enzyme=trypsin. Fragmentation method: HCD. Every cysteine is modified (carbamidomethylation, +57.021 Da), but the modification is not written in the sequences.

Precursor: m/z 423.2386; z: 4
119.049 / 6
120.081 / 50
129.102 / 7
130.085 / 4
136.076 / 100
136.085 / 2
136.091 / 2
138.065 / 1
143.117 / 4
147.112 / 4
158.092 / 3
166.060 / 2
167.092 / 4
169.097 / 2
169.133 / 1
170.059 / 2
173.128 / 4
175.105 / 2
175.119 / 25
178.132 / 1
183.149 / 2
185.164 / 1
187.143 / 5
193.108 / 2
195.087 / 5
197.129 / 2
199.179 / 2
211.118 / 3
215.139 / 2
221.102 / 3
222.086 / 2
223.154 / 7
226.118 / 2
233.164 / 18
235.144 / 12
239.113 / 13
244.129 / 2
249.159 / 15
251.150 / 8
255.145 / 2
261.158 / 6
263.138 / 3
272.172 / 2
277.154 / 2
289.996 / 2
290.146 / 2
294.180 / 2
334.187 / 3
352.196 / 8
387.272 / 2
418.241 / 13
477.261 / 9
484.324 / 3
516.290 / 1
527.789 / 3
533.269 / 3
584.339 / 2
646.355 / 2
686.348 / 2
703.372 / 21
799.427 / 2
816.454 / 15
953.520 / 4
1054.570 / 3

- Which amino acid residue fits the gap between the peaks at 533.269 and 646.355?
  Taking the difference yields 113.086, in agreement with leucine or isoleucine (L/I), residue mass 113.084.

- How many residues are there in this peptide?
  It contains 14 residues.

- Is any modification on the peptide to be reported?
  No, nothing to report.

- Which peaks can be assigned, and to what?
  175.119 → y(1) +R
290.146 → y(2) +D
418.241 → y(3) +K
533.269 → y(4) +D
646.355 → y(5) +I
703.372 → y(6) +G
352.196 → y(6)²⁺
816.454 → y(7) +L
953.520 → y(8) +H
477.261 → y(8)²⁺
1054.570 → y(9) +T
527.789 → y(9)²⁺
263.138 → b(2) +VY
158.092 → y(1)-NH3
686.348 → y(6)-NH3
799.427 → y(7)-NH3
235.144 → a(2)
187.143 → internal LT-CO
197.129 → internal LT-H2O
211.118 → internal TH-CO
215.139 → internal LT
221.102 → internal TH-H2O
223.154 → internal HL-CO
233.164 → internal LF-CO
239.113 → internal TH
244.129 → internal DK
249.159 → internal YL-CO
251.150 → internal HL
261.158 → internal LF
277.154 → internal YL
120.081 → immonium F
136.076 → immonium Y

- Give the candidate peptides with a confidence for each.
  - VYLFLTHLGIDKDR 0.99

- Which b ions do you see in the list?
  b2.